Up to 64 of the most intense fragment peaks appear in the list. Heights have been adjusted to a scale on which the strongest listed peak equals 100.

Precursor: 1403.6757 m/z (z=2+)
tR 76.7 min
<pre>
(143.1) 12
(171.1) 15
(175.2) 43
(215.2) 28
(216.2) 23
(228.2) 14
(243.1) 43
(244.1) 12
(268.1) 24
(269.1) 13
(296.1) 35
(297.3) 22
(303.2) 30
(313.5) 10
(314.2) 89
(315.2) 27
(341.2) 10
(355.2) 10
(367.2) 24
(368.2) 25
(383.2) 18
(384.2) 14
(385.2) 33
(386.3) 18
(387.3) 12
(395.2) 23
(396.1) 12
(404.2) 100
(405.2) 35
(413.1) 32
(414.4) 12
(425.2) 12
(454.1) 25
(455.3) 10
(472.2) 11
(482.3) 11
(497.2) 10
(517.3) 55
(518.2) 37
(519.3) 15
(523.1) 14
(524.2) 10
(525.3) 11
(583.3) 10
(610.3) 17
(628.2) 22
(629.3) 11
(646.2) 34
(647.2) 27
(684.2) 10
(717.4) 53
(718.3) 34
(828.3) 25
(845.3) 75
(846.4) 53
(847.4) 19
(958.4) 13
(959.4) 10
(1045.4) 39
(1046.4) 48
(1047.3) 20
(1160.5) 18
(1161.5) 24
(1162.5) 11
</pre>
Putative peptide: ELAVQ(+0.98)SANSTNSQSDLDSIQAEITQR
Probability correct: 10%
Close rivals: ELAVQSAN(+0.98)STNSQSDLDSIQAEITQR (10%); ELAVQSANSTN(+0.98)SQSDLDSIQAEITQR (10%); ELAVQSANSTNSQ(+0.98)SDLDSIQAEITQR (5%); another sequence or form (65%)
Peak identities for the leading candidate: y1 at 175.2 | a2 at 215.2 | b2 at 243.1 | b3-H2O at 296.1 | y2 at 303.2 | b3 at 314.2 | a4 at 385.2 | b4-H2O at 395.2 | y3 at 404.2 | y3 M+1 at 405.2 | b4 at 413.1 | y4 at 517.3 | b5-NH3 at 525.3 | y5 at 646.2 | y6 at 717.4 | y7 at 845.3 | y8 at 958.4 | y8 M+1 at 959.4 | y9 at 1045.4 | y10 at 1160.5

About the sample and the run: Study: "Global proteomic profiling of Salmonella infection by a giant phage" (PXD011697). Source organism: Salmonella phage SPN3US. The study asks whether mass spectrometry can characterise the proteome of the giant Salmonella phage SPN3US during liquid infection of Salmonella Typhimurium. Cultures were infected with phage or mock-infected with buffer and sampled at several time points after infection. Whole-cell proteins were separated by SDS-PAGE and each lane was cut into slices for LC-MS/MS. Experimental condition: material: cells; medium: M9CA medium with glucose. Cleaved with trypsin. Instrument used: Orbitrap Fusion Lumos. Expect fragment mass errors of up to 0.5 m/z.